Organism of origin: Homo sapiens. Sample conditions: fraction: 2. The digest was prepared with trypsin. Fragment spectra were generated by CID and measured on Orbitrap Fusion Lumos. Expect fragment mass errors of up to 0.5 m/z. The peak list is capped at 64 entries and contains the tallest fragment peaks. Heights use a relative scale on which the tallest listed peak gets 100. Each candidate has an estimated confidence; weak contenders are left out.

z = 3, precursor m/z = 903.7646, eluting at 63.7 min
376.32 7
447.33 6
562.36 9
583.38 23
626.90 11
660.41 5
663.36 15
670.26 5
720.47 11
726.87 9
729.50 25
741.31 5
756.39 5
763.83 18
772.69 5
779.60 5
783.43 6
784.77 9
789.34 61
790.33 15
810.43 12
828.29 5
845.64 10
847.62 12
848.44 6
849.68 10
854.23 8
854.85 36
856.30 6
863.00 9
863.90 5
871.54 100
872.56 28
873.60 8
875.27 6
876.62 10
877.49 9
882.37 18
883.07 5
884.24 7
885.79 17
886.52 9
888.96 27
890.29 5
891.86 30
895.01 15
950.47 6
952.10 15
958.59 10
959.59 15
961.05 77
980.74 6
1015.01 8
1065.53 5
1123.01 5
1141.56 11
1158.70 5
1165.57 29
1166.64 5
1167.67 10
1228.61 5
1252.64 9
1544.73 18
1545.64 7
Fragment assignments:
376.32 → y1
447.33 → y2
562.36 → y3
663.36 → y4
810.43 → y5
1165.57 → y8
583.38 → y8²⁺
1252.64 → y9
626.90 → y9²⁺
741.31 → y11²⁺
784.77 → y12²⁺
961.05 → y16²⁺
660.41 → b4
789.34 → b5
1141.56 → b9
1228.61 → b10
729.50 → b12²⁺
1544.73 → b13
885.79 → b15²⁺
950.47 → b16²⁺
1167.67 → b20²⁺
854.85 → y14-H2O²⁺
952.10 → y16-H2O²⁺
720.47 → b12-H2O²⁺
763.83 → b13-H2O²⁺
1015.01 → b17-H2O²⁺
1065.53 → b18-H2O²⁺
1123.01 → b19-H2O²⁺
1158.70 → b20-H2O²⁺
790.33 → b5 M+1
1166.64 → y8 M+1
1545.64 → b13 M+1
Leading candidate: [TMT6plex]-EDGEEPPGTSQTSPEEFTDAK[TMT6plex]
How sure: confident
Other possibilities: none found
PTMs: a TMT 6/10/11-plex tag on the N-terminus and a TMT 6/10/11-plex tag on K21; Elemental formula: C109[13C]8H179N25[15N]2O46; Theoretical neutral mass: 2708.2707 Da; Precursor mass error: +0.5 ppm; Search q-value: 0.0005; From protein: U3 small nucleolar RNA-associated protein 25 homolog (UTP25, Q68CQ4); Location: 141-161; Protein's organism: Homo sapiens; Order not shown by the fragments: E1-E4, P6-T9, Q11-T12, P14-E15